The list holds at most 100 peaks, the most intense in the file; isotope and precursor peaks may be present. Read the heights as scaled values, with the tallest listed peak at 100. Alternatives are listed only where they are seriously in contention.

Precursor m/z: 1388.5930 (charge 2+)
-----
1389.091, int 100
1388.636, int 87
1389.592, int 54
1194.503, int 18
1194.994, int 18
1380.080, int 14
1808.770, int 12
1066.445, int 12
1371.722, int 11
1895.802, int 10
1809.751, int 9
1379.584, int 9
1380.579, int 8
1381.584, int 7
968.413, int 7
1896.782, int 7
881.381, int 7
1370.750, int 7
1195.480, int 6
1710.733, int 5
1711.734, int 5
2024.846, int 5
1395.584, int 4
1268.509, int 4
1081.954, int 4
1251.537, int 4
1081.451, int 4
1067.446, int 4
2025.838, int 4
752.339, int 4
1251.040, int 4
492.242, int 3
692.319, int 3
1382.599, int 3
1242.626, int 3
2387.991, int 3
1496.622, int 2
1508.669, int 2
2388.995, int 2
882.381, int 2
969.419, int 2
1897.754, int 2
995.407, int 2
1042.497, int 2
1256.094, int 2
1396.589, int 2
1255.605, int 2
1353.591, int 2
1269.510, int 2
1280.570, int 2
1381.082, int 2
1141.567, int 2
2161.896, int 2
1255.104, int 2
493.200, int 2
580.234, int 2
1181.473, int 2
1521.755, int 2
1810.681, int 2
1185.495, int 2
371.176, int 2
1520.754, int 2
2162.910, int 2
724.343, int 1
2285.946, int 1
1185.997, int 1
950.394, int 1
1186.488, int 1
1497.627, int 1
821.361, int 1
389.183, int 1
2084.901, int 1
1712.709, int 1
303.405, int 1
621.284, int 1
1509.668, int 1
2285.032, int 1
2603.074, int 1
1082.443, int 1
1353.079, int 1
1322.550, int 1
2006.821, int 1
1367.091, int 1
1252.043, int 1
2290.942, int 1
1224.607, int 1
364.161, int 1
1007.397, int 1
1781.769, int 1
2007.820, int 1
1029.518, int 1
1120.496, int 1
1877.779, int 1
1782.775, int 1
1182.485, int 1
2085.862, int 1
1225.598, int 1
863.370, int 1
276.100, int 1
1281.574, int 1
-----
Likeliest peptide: C[Propionamide]TLPEHESPSQDISDAC[Propionamide]EAESTER - 99%
Error: +4.1 ppm
Matched intensity: 38%
Protein's organism: Homo sapiens
Peak identities:
y4: 492.242
y5 +E: 621.284
y6 +A: 692.319
y7 +E: 821.361
y8 +C[Propionamide]: 995.407
y9 +A: 1066.445
y10 +D: 1181.473
y11 +S: 1268.509
y13 +DI: 1496.622
y16 +PSQ: 1808.770
y17 +S: 1895.802
y18 +E: 2024.846
y19 +H: 2161.896
y19++: 1081.451
y20 +E: 2290.942
y21 +P: 2387.991
y21++: 1194.503
y22++ +L: 1251.040
b2 +C[Propionamide]T: 276.100
b3 +L: 389.183
b6 +PEH: 752.339
b7 +E: 881.381
b8 +S: 968.413
b11 +PSQ: 1280.570
b12 +D: 1395.584
b13 +I: 1508.669
b15 +SD: 1710.733
b16 +A: 1781.769
y17-H2O: 1877.779
y18-H2O: 2006.821
y21-H2O++: 1185.495
b3-H2O: 371.176
b7-H2O: 863.370
b8-H2O: 950.394
a6: 724.343
p-H2O++: 1379.584
int. PEH: 364.161
int. PEHES: 580.234
b7 isotope: 882.381
b8 isotope: 969.419
y9 isotope: 1067.446
y19++ isotope: 1081.954
y10 isotope: 1182.485
y21-H2O++ isotope: 1185.997
y22++ isotope: 1251.537
y22++ 2nd isotope: 1252.043
y11 isotope: 1269.510
b11 isotope: 1281.574
p-H2O++ isotope: 1380.080
p-H2O++ 2nd isotope: 1380.579
p-H2O++ 3rd isotope: 1381.082
b12 isotope: 1396.589
y13 isotope: 1497.627
b13 isotope: 1509.668
b15 isotope: 1711.734
b16 isotope: 1782.775
y18-H2O isotope: 2007.820
y18 isotope: 2025.838
y19 isotope: 2162.910
y21 isotope: 2388.995

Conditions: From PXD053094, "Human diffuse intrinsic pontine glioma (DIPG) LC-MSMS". Species of origin: Homo sapiens. Sample details: material: anti-Flag immunoprecipitate from whole-cell lysate; extract: Flag affinity pull-down, SDS-PAGE gel bands. Proteolysis: trypsin. The instrument in this experiment was Q Exactive HF; ions were fragmented by HCD.